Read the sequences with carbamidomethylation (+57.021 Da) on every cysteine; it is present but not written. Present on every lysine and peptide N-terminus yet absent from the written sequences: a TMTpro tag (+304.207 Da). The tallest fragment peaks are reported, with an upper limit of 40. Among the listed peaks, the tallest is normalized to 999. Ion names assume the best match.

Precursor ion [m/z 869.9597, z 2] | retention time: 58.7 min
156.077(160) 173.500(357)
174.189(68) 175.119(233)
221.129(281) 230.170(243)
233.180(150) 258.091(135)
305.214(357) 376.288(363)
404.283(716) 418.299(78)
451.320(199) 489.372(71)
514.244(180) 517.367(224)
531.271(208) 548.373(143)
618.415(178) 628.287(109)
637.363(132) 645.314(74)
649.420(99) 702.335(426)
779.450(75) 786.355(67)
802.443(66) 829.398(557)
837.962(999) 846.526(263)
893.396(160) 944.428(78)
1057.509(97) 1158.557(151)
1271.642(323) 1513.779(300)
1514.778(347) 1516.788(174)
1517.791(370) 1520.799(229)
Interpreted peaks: [(175.119, "y1"), (531.271, "y4"), (645.314, "y5"), (893.396, "y7"), (404.283, "b1"), (517.367, "b2"), (618.415, "b3"), (846.526, "b5"), (514.244, "y4-NH3"), (628.287, "y5-NH3"), (829.398, "y7-CH4SO"), (944.428, "y8-CH4SO"), (1057.509, "y9-CH4SO"), (1158.557, "y10-CH4SO"), (1271.642, "y11-CH4SO"), (376.288, "a1"), (489.372, "a2"), (837.962, "p-CH4SO++"), (305.214, "intact tag")]
Suggested sequence: VLTLDTM[Oxidation]NPCVR (confidence 99%)
PTMs: oxidation on M7
Matched intensity: 57%
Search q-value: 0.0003
Measured neutral mass: 1737.905 Da

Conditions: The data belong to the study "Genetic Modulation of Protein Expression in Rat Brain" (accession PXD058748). Sample source (organism): Rattus norvegicus. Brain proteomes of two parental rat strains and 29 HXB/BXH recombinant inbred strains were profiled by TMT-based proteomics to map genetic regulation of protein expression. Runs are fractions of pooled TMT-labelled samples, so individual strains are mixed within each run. Conditions of this sample: material: whole brain. The protease here was trypsin. Peptides were fragmented with HCD and the spectra were recorded on Orbitrap Fusion.